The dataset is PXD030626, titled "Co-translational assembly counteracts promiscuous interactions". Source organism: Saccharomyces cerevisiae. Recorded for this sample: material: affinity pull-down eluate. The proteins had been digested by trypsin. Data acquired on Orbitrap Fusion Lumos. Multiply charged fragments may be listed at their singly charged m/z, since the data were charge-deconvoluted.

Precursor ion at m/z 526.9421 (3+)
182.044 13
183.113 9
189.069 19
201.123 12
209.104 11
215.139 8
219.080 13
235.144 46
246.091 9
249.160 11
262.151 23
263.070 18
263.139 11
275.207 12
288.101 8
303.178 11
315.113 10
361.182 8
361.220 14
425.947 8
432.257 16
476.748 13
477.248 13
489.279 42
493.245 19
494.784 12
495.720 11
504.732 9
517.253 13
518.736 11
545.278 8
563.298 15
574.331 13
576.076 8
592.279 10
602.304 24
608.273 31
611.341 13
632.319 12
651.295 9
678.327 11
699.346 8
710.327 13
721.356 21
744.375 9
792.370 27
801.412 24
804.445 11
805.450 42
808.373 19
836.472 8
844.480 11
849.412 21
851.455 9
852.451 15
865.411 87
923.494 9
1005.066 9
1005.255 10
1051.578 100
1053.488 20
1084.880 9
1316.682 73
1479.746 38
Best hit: VYLNSQNKEEINK [strong, 90%]
Mods: none; Molecular formula: C68H111N19O24; Monoisotopic mass: 1577.8049 Da; Precursor error: -0.3 ppm; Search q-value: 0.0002; Organism: Saccharomyces cerevisiae
Peaks accounted for: 632.319 y5; 545.278 y9++; 602.304 y10++; 1316.682 y11; 1479.746 y12; 263.139 b2; 493.245 y8-NH3++; 235.144 a2